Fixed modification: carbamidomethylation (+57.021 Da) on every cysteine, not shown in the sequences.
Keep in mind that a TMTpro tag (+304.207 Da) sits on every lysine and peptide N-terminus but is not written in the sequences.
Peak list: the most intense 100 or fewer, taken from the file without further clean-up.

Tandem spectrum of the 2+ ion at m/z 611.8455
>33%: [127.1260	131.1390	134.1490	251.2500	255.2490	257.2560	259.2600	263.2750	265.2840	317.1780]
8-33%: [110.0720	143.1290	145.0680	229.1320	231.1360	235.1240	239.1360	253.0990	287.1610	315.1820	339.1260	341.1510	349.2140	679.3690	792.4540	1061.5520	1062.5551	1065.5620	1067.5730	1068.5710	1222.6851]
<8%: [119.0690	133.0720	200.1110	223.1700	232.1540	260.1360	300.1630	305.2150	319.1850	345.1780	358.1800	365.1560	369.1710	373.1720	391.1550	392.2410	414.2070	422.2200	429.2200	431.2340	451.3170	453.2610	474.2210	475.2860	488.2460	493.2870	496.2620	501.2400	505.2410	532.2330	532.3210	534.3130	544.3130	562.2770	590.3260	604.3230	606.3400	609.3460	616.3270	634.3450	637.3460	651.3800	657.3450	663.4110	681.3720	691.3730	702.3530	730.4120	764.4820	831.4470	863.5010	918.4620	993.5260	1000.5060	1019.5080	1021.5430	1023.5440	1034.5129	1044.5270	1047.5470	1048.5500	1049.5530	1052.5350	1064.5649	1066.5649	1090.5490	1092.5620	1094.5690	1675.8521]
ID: STWLAQGR
Probability correct: 0.90
Monoisotopic mass: 1221.6791 Da | Intensity explained: 22% | Protein's organism: Cricetulus griseus | Neutral mass: 1221.676 Da | Order taken from the database: Q6-R8
Peak annotations: 131.1390 reporter ion, 134.1490 reporter ion, 127.1260 reporter ion, 1222.6851 parent, 679.3690 b3, 792.4540 b4, 493.2870 b2, 730.4120 y6, 431.2340 y4, 831.4470 y7, 651.3800 a3, 863.5010 b5, 414.2070 y4-NH3, 305.2150 whole tag, 544.3130 y5, 392.2410 b1, 475.2860 b2-H2O

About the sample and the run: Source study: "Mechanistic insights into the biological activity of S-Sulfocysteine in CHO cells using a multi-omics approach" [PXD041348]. In terms of species, the sample is from Cricetulus griseus. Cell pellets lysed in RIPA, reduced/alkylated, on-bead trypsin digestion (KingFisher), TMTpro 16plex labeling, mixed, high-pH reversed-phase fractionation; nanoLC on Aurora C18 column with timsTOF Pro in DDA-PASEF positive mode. Sample details: run type: fraction series; strain: CHO-K1 GS; material: cells; extract: tryptic peptides, high pH reversed-phase fraction; fraction: fraction 4. Peptides were generated by digestion with trypsin. Data were collected on timsTOF Pro.